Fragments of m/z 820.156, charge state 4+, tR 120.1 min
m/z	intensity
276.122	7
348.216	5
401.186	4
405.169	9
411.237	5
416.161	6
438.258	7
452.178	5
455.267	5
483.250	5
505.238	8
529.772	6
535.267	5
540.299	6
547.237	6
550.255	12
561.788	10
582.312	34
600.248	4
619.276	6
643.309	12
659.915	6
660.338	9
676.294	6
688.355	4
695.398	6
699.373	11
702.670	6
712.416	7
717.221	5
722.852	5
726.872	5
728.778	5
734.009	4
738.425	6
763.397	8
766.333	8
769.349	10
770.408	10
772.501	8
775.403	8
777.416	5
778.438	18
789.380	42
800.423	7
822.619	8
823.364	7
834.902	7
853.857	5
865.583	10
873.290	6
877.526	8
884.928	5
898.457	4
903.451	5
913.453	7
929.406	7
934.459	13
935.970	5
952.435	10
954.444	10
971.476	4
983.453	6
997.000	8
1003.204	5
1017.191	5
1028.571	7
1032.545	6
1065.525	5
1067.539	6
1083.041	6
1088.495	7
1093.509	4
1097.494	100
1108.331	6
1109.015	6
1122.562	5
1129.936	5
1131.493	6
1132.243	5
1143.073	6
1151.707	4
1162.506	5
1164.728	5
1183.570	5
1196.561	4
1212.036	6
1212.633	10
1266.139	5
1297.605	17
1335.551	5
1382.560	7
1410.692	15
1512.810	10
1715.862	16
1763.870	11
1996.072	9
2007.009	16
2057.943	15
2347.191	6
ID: M[Oxidation]KEIAEAYLGYPVTN[Deamidated]AVITVPAYFNDSQR
Estimated probability: 85%
Other contenders: none close
Chemical formula: C148H225N35O47S; Calculated mass: 3276.6013 Da; Bond coverage: 14 of 28; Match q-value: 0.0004; Protein: Heat shock 70 kDa protein 1A (HSPA1A, P0DMV8); Protein's organism: Homo sapiens; Observed mass: 3276.595 Da; Order not fixed by the main ion series: M1-A7, P12-A16, P21-A22, D26-R29
Assignments: 505.238 = y4; 619.276 = y5; 643.309 = b11^2+; 766.333 = y6; 789.380 = b7; 884.928 = b16^2+; 929.406 = y7; 934.459 = b17^2+; 952.435 = b8; 997.000 = y18^2+; 1065.525 = b9; 1097.494 = y9; 1122.562 = b10; 1196.561 = y10; 1297.605 = y11; 1410.692 = y12

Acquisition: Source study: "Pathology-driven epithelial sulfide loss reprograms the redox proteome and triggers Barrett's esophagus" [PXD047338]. The sample was sourced from Homo sapiens. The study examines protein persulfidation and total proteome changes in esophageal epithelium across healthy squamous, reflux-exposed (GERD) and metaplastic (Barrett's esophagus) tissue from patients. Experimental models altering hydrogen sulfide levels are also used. The peptides come from proteins digested with trypsin. The data come from timsTOF Pro 2.